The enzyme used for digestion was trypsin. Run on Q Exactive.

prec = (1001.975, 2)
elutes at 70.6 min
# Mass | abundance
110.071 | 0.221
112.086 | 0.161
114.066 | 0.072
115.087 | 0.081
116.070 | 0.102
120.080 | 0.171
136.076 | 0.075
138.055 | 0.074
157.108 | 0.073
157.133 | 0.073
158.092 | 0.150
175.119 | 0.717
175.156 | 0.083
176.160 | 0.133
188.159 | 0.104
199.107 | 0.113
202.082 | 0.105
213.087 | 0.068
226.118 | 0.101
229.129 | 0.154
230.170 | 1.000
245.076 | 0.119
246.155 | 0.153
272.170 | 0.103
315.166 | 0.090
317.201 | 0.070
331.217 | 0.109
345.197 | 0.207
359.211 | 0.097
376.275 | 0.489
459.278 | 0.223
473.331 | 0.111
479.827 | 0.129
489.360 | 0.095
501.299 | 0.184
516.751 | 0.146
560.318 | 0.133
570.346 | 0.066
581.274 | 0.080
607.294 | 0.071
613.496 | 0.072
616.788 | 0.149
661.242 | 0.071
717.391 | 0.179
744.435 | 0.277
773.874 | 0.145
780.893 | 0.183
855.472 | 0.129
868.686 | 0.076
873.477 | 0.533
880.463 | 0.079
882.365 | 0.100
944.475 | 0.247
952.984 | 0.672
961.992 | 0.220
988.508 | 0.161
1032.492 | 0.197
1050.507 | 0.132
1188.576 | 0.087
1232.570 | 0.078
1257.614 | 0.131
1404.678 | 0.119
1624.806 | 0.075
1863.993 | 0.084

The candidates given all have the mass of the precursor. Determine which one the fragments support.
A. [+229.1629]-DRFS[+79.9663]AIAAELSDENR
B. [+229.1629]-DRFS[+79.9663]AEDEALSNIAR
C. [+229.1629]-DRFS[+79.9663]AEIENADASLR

B, that is, [+229.1629]-DRFS[+79.9663]AEDEALSNIAR. Matches among the b and y ions: 4 for A, 9 for B and 5 for C.

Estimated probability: 99%
Peak labels: 112.086: immonium R-NH3; 120.080: immonium F; 157.108: y1-H2O; 158.092: y1-NH3; 175.119: y1; 202.082: internal SN; 229.129: y2-NH3; 230.170: whole tag; 245.076: internal ED; 246.155: y2; 315.166: internal LSN; 317.201: a1; 345.197: b1; 501.299: b2; 516.751: b7-H3PO4++; 560.318: y5; 581.274: b8-H3PO4++; 616.788: b9-H3PO4++; 717.391: b4-H3PO4; 744.435: y7; 773.874: b12-H3PO4++; 780.893: y14-H3PO4++; 855.472: y8-H2O; 873.477: y8; 952.984: parent-H3PO4++; 988.508: y9; 1032.492: b7-H3PO4; 1188.576: y11; 1232.570: b9-H3PO4; 1257.614: y12-H3PO4; 1404.678: y13-H3PO4